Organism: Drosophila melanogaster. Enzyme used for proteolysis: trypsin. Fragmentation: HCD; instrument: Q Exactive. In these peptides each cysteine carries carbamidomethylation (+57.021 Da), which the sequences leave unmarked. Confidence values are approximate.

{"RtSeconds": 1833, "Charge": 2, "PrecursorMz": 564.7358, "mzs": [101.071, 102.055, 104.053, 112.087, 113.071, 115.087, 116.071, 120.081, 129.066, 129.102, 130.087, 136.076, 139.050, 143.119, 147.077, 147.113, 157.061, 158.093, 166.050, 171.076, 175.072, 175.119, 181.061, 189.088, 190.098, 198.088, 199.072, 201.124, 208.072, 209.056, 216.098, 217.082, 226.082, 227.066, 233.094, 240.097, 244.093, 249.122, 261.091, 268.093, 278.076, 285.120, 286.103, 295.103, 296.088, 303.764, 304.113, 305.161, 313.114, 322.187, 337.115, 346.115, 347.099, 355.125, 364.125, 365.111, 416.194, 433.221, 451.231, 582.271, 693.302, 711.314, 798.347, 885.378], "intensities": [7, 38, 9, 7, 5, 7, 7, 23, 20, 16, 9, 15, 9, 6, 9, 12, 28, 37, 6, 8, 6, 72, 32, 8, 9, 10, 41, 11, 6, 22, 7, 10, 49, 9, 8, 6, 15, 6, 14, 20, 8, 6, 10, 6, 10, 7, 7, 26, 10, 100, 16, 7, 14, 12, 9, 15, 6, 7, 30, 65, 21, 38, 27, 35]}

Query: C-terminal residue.
R, arginine.

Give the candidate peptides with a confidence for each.
- ENSSEMEFR (0.99)

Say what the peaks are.
y2 at 322.187; y1 at 175.119; y4 at 582.271; b2-H2O at 226.082; SE-H2O internal at 199.072; a1 at 102.055; y5 at 711.314; y1-NH3 at 158.093; y7 at 885.378; y3 at 451.231; SS-H2O internal at 157.061; y6 at 798.347; y2-NH3 at 305.161; imm(F) at 120.081; y5-H2O at 693.302; b2 at 244.093; EM internal at 261.091; SSE-H2O internal at 286.103; b3-H2O at 313.114; SE internal at 217.082; b2-NH3 at 227.066; imm(M) at 104.053; SS-CO internal at 147.077; EM-CO internal at 233.094; SE-CO internal at 189.088; y3-H2O at 433.221; SSE internal at 304.113; imm(R-NH3) at 112.087; a2 at 216.098; SS internal at 175.072

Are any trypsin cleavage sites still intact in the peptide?
Zero.

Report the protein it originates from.
Signal recognition particle 19 kDa protein (Srp19, P49963), residues 78 to 86.

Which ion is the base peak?
You are looking at y2 at m/z 322.187, which corresponds to the last 2 residues (FR), charge 1+.